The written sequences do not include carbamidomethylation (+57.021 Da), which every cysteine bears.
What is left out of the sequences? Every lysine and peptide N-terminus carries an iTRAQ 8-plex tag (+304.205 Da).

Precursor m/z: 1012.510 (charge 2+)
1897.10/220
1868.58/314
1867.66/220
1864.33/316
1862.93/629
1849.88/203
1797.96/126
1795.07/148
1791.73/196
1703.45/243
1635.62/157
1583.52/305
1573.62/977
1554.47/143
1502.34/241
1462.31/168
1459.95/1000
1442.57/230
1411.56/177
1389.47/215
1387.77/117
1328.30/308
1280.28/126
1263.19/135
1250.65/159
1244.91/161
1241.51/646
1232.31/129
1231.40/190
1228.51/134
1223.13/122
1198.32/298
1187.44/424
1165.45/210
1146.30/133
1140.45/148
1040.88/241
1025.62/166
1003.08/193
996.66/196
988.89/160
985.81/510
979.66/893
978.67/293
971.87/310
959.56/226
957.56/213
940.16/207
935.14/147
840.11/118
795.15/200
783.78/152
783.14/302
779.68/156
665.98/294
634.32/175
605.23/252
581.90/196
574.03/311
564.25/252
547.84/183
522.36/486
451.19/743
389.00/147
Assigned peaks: {"451.19": "y1", "522.36": "y2", "795.15": "y4", "1025.62": "y6", "1140.45": "y7", "1241.51": "y8", "783.14": "b4", "1389.47": "b9", "1502.34": "b10", "1573.62": "b11"}
Sequence: FESDTDTECIAK
Confidence: almost certain, 99%
Modifications: only the fixed ones
Bonds covered: 7 of 11
Protein: Glutamine--fructose-6-phosphate aminotransferase [isomerizing] (GFA1, P14742)
Protein's organism: Saccharomyces cerevisiae
Precursor neutral mass: 2023.005 Da
Order not shown by the fragments: F1-D4, T7-E8

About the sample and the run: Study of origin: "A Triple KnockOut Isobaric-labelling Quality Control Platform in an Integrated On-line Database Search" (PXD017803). The sample material stems from Saccharomyces cerevisiae. The protease here was trypsin. Ions fragmented via CID. The fragment scans are low resolution (about ±0.5 m/z).